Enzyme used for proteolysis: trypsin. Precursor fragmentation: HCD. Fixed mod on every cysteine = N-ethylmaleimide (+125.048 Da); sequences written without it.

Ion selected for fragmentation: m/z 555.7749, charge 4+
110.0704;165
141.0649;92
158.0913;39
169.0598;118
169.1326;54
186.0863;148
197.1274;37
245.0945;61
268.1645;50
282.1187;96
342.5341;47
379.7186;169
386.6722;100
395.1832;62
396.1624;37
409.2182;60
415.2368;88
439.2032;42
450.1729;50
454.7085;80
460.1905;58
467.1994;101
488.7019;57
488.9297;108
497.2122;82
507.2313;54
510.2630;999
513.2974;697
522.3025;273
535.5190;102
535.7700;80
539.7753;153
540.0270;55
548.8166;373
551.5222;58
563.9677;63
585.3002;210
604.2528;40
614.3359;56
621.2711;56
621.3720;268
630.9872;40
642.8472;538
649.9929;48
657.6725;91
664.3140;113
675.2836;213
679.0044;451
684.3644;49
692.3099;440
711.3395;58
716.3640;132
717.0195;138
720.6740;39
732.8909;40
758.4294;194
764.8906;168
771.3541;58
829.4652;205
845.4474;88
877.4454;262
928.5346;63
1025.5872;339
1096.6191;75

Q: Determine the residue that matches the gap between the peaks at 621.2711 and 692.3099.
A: Gap 71.0388: alanine (A), residue mass 71.0371.

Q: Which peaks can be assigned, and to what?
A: 409.2182 is y3 +FSR; 522.3025 is y4 +L; 621.3720 is y5 +V; 758.4294 is y6 +H; 379.7186 is y6(2+); 829.4652 is y7 +A; 415.2368 is y7(2+); 928.5346 is y8 +V; 1025.5872 is y9 +P; 513.2974 is y9(2+); 342.5341 is y9(3+); 1096.6191 is y10 +A; 548.8166 is y10(2+); 614.3359 is y11(2+) +M; 642.8472 is y12(2+) +G; 716.3640 is y13(2+) +M[Oxidation]; 764.8906 is y14(2+) +P; 510.2630 is y14(3+); 877.4454 is y17(2+) +PGA; 585.3002 is y17(3+); 630.9872 is y18(3+) +H; 649.9929 is y19(3+) +G; 679.0044 is y20(3+) +S; 717.0195 is y21(3+) +N; 186.0863 is b2 +AN; 467.1994 is b5 +SGH; 621.2711 is b7 +PG; 692.3099 is b8 +A; 395.1832 is b9(2+) +P; 497.2122 is b11(2+) +M[Oxidation]G; 684.3644 is y13-CH4SO(2+); 732.8909 is y14-CH4SO(2+); 845.4474 is y17-CH4SO(2+); 169.0598 is b2-NH3; 450.1729 is b5-NH3; 675.2836 is b8-NH3; 771.3541 is b9-H2O; 386.6722 is b9-NH3(2+); 460.1905 is b10-NH3(2+); 488.7019 is b11-NH3(2+); 158.0913 is a2; 439.2032 is a5; 664.3140 is a8; 539.7753 is precursor-CH4SO(4+); 551.5222 is precursor-NH3(4+); 169.1326 is internal PV-CO; 197.1274 is internal PV; 245.0945 is internal PM[Oxidation]; 268.1645 is internal APV; 282.1187 is internal SGH; 396.1624 is internal NSGH; 110.0704 is immonium H; 540.0270 is precursor-CH4SO(4+) isotope

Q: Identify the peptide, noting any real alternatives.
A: ANSGHPGAPM[Oxidation]GMAPVAHVLFSR
Est. probability: 0.99

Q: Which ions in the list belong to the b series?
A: b2, b5, b7, b8, b9 and b11.